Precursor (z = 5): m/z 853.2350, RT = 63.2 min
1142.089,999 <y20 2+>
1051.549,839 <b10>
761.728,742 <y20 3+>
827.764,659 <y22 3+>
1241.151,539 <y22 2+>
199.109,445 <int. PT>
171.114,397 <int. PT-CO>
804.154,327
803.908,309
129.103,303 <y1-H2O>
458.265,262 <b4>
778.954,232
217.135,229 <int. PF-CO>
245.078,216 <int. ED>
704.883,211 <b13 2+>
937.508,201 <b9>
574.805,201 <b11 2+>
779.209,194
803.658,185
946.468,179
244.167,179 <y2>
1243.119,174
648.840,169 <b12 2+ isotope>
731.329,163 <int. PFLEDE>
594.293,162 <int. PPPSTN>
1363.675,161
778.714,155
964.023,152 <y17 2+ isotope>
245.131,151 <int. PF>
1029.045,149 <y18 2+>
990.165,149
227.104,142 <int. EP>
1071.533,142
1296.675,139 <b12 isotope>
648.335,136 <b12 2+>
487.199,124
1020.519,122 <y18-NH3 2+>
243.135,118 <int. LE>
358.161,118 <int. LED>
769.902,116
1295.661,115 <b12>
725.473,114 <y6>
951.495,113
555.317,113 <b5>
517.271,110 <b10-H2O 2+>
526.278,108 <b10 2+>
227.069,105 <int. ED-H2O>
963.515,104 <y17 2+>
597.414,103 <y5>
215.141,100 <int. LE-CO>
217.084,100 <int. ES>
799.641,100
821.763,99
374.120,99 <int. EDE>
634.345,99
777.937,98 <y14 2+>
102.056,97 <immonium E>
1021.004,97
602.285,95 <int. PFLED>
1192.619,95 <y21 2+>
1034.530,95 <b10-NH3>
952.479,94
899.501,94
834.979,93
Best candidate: KLESPPPSTNPFLEDEPTPEMEELATEKGDLDQPKKPK
Confidence: fairly high, 90%
Alternatives: n/a
Elemental formula: C187H297N45O66S
Monoisotopic mass: 4261.0988 Da
Backbone bonds with an ion: 16 of 37
Observed mass: 4261.139 Da
Residues whose order the peaks leave open: K1-S4, P6-T9, E14-E16, P19-E20, E22-L24, A25-D32, P34-K36, P37-K38

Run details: Taxon: Homo sapiens. Sample conditions: extract: whole proteome; method: triplex SILAC (light/medium/heavy), basic reversed-phase fractionation, Q Exactive; silac mix: light DMSO, medium lenalidomide 1 uM, heavy lenalidomide 10 uM; fraction: 18. The proteins had been digested by trypsin. Which fragmentation method? HCD.